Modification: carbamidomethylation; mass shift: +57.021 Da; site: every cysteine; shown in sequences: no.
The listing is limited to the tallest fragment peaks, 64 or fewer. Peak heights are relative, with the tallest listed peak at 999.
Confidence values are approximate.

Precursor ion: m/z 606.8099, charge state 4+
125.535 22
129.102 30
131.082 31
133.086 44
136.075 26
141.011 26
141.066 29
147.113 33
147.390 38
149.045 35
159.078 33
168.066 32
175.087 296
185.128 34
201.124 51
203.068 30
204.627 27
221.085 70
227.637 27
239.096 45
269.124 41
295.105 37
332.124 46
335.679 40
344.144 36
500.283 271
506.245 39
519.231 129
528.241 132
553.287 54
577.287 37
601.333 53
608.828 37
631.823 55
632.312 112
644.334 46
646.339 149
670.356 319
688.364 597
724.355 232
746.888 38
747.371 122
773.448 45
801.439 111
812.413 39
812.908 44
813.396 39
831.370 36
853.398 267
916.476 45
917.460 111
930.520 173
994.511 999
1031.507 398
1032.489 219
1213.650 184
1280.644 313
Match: LRETTSIDDLGTQPLM(+15.99)HPQQK
ID confidence: probable, 90%
Molecular formula: C102H170N30O36S
Monoisotopic mass: 2423.2115 Da
Matched intensity: 56%
Backbone bonds with an ion: 8 of 20
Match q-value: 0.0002
Protein's organism: Trichoplusia ni
Stretches of unproven order: L1-T4, I7-D8, G11-Q13, P14-Q20
Peak assignments:
125.535 22 ?
129.102 30 y1-H2O
131.082 31 internal GT-CO
133.086 44 ?
136.075 26 ?
141.011 26 ?
141.066 29 internal GT-H2O
147.113 33 y1
147.390 38 ?
149.045 35 ?
159.078 33 internal GT
168.066 32 ?
175.087 296 ?
185.128 34 ?
201.124 51 internal SI
203.068 30 ?
204.627 27 ?
221.085 70 ?
227.637 27 ?
239.096 45 ?
269.124 41 ?
295.105 37 ?
332.124 46 ?
335.679 40 b6-H2O++
344.144 36 internal IDD
500.283 271 b4
506.245 39 ?
519.231 129 ?
528.241 132 ?
553.287 54 ?
577.287 37 ?
601.333 53 b5
608.828 37 ?
631.823 55 y11-H2O++
632.312 112 y11-NH3++
644.334 46 ?
646.339 149 ?
670.356 319 b6-H2O
688.364 597 b6
724.355 232 ?
746.888 38 ?
747.371 122 ?
773.448 45 ?
801.439 111 ?
812.413 39 b15-NH3++
812.908 44 b15-NH3++ isotope
813.396 39 ?
831.370 36 ?
853.398 267 ?
916.476 45 b8
917.460 111 ?
930.520 173 y8-CH4SO
994.511 999 y8
1031.507 398 b9
1032.489 219 ?
1213.650 184 ?
1280.644 313 y11

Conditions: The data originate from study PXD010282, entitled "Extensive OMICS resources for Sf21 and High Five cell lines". Species in the dataset: Spodoptera frugiperda and Trichoplusia ni. Recorded for this sample: strain: High Five; material: cells; extract: tryptic peptides, high pH reversed-phase prefractionated; method: MaxQuant Andromeda peak list, HCD FTMS. Proteins were digested with trypsin. These are deconvoluted peaks, so an ion of higher charge, the precursor included, can appear at its 1+ m/z.